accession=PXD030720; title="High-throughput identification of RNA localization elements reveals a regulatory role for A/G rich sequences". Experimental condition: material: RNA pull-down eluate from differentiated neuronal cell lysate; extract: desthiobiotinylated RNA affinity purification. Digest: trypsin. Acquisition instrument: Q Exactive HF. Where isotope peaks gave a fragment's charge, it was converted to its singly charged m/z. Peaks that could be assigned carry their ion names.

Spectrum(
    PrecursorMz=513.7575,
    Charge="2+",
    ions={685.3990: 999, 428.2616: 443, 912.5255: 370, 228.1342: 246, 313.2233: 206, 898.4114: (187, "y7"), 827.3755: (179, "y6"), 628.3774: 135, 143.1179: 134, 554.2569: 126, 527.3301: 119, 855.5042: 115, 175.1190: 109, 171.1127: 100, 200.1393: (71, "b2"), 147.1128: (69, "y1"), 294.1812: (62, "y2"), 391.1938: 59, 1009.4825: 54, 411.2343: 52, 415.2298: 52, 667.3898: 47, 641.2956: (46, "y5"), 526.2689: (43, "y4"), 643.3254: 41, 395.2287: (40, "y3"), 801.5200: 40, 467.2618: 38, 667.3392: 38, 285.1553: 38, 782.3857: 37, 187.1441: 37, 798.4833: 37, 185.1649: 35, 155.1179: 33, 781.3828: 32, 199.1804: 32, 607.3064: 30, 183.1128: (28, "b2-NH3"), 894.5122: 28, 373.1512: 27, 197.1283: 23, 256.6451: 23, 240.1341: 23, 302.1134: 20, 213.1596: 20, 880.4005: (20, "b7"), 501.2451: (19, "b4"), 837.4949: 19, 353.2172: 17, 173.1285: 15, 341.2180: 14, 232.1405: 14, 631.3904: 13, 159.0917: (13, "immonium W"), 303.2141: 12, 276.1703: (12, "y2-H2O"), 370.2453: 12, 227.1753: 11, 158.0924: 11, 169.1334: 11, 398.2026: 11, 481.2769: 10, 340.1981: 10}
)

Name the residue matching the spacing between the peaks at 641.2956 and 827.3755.
Measured gap 186.0799 versus residue mass 186.0793: a match to tryptophan (W).

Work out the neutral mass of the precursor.
First m/z − 1.00728, then × 2: 1025.500 Da.

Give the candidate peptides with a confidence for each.
KAWDMTFK
Confidence: 99%
Next best: n/a